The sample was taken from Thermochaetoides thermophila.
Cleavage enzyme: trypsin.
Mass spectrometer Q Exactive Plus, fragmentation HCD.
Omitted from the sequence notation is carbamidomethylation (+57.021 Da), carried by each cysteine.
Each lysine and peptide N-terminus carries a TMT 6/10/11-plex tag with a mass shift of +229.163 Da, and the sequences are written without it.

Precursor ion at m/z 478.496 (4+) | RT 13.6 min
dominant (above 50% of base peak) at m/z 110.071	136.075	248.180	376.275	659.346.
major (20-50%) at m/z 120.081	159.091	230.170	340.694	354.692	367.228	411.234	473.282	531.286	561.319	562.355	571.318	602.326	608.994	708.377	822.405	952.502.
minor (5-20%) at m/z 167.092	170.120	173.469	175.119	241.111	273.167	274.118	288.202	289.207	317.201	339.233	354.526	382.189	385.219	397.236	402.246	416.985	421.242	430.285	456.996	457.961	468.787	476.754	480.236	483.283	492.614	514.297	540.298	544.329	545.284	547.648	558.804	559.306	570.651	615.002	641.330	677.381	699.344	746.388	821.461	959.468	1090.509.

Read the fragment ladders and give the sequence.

The precursor appears at m/z 478.496 with charge 4+; its neutral mass is 1909.955 Da.

y ladder as read from the C-terminus, with water plus a proton (19.018) as the base:
y1 175.119: +156.101 = R
y2 288.202: +113.083 = L/I
y3 402.246: +114.044 = N
y4 473.282: +71.036 = A
y5 602.326: +129.044 = E
y6 659.346: +57.020 = G
y7 822.405: +163.059 = Y
y8 959.468: +137.063 = H
y9 1090.509: +131.041 = M
How far from the last y ion to MH+? 820.45 = an unread stretch

b ladder from the N-terminus, baseline proton = 1.007:
b1 367.228: +366.221 = H with the terminal +229.16
b2 514.297: +147.069 = F
b3 571.318: +57.021 = G
b4 708.377: +137.059 = H
b5 821.461: +113.084 = L/I
b6 952.502: +131.041 = M

The matching peptide is HFGHLMHYGEANIR; 1909.957 Da is its calculated mass. Telling L from I takes more than these masses.

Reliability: 99%
Annotation:
175.119	y1
288.202	y2
402.246	y3
473.282	y4
602.326	y5
659.346	y6
822.405	y7
959.468	y8
480.236	y8 2+
1090.509	y9
699.344	y12 2+
367.228	b1
514.297	b2
571.318	b3
708.377	b4
354.692	b4 2+
821.461	b5
411.234	b5 2+
952.502	b6
476.754	b6 2+
545.284	b7 2+
385.219	y3-NH3
641.330	y6-H2O
339.233	a1
382.189	int HLM
110.071	immonium H
120.081	immonium F
136.075	immonium Y
230.170	cleaved tag